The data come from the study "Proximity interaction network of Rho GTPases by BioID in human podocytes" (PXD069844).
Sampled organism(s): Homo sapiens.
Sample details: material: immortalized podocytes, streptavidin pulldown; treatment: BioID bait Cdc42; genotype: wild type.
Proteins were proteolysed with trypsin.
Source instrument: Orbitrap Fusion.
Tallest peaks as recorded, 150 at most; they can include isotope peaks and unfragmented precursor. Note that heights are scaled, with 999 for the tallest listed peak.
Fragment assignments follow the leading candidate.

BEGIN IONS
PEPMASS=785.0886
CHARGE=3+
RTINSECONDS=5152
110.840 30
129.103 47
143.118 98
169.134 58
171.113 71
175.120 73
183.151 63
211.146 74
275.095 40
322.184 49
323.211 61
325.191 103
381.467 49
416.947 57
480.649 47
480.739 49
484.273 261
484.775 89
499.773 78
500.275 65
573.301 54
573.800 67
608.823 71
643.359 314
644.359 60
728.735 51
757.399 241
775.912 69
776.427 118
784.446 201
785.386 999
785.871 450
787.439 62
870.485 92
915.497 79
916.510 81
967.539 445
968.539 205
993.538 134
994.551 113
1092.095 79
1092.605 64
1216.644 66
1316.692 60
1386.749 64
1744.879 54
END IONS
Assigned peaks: 143.118: a2, 171.113: b2, 175.120: y1, 183.151: PL-CO internal, 211.146: PL internal, 322.184: y5 2+, 325.191: PLN internal, 484.273: y8 2+, 484.775: y8 2+ 13C, 643.359: y5, 644.359: y5 13C, 757.399: y6, 870.485: y7, 967.539: y8, 968.539: y8 13C, 1092.095: y19 2+, 1092.605: y19 2+ 13C, 1386.749: b13
Likeliest peptide: VAPEEHPVLLTEAPLNPK(cm)ANR, long shot